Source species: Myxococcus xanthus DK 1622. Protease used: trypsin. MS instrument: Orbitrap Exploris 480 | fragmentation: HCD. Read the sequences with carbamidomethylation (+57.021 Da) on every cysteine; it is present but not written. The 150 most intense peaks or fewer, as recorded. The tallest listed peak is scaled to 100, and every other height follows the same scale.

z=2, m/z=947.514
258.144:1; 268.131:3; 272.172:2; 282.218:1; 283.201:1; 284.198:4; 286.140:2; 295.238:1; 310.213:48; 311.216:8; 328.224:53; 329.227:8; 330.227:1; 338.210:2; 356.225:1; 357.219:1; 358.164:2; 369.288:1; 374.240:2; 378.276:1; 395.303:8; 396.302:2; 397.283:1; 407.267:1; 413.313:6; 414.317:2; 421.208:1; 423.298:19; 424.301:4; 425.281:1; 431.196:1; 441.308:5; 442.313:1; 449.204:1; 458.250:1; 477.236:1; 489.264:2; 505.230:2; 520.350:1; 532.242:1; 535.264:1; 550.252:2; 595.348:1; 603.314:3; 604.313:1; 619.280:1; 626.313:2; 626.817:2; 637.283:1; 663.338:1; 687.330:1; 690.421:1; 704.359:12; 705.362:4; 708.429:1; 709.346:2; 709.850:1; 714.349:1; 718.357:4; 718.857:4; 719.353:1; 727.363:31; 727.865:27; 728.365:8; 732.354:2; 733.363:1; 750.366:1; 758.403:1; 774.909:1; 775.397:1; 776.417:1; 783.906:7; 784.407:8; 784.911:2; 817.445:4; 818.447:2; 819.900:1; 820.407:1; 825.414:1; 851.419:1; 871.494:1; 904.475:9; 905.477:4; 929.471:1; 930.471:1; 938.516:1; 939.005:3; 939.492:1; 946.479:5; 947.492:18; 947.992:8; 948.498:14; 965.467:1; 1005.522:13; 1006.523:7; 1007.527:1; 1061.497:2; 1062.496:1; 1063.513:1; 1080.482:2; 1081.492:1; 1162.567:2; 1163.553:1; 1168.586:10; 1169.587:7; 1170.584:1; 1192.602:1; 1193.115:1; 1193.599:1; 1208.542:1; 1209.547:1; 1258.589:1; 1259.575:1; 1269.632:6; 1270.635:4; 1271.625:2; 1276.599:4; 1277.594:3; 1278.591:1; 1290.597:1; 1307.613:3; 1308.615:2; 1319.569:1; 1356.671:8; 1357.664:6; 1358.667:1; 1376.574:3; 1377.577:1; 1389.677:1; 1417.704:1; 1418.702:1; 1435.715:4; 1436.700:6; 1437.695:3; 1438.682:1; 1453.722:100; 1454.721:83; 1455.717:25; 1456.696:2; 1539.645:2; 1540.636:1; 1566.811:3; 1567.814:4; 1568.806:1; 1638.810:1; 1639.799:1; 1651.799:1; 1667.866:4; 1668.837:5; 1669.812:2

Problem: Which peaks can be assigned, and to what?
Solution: 1453.722 [y(13)], 1454.721 [y(13) iso1], 328.224 [b(3)], 310.213 [b(3)-H2O], 727.363 [y(13)^2+], 727.865 [y(13)^2+ iso1], 1455.717 [y(13) iso2], 423.298 [b(4)-H2O], 1005.522 [y(9)], 704.359 [y(6)], 1168.586 [y(10)], 904.475 [y(8)], 329.227 [b(3) iso1], 728.365 [y(13)^2+ iso2], 1356.671 [y(12)], 784.407 [y(14)^2+ iso1], 311.216 [b(3)-H2O iso1], 783.906 [y(14)^2+], 1006.523 [y(9) iso1], 1169.587 [y(10) iso1], 1436.700 [y(13)-NH3], 413.313 [a(4)], 1357.664 [y(12) iso1], 1269.632 [y(11)], 441.308 [b(4)], 718.857 [y(13)-NH3^2+], 905.477 [y(8) iso1], 1435.715 [y(13)-H2O], 1667.866 [y(15)], 1270.635 [y(11) iso1], 424.301 [b(4)-H2O iso1], 718.357 [y(13)-H2O^2+], 817.445 [y(7)], 705.362 [y(6) iso1], 1567.814 [y(14) iso1], 1566.811 [y(14)], 603.314 [y(5)], 1437.695 [y(13)-NH3 iso1], 268.131 [internal PST-H2O], 939.005 [precursor-NH3^2+], 374.240 [y(3)], 626.313 [y(11)-H2O^2+], 550.252 [internal PSTYT], 489.264 [y(4)], 784.911 [y(14)^2+ iso2], 286.140 [internal PST], 818.447 [y(7) iso1], 414.317 [a(4) iso1], 626.817 [y(11)-H2O^2+ iso1], 1358.667 [y(12) iso2], 449.204 [internal PSTY], 938.516 [precursor-H2O^2+], 357.219 [y(3)-NH3], 1170.584 [y(10) iso2], 719.353 [y(13)-NH3^2+ iso1], 604.313 [y(5) iso1], 708.429 [b(7)-H2O], 1007.527 [y(9) iso2], 687.330 [y(6)-NH3], 871.494 [b(8)-H2O], 520.350 [b(5)-H2O], 442.313 [b(4) iso1], 330.227 [b(3) iso2], 775.397 [y(14)-NH3^2+], 637.283 [internal PSTYTS], 1568.806 [y(14) iso2], 774.909 [y(14)-H2O^2+]

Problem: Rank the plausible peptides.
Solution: LLTLPSTYTSITNDQVK
Conf.: 0.99

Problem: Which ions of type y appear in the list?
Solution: y3, y4, y5, y6, y7, y8, y9, y10, y11, y12, y13, y14 and y15.

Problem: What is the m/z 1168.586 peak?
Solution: m/z 1168.586, ion y(10), the last 10 residues (YTSITNDQVK), charge 1+.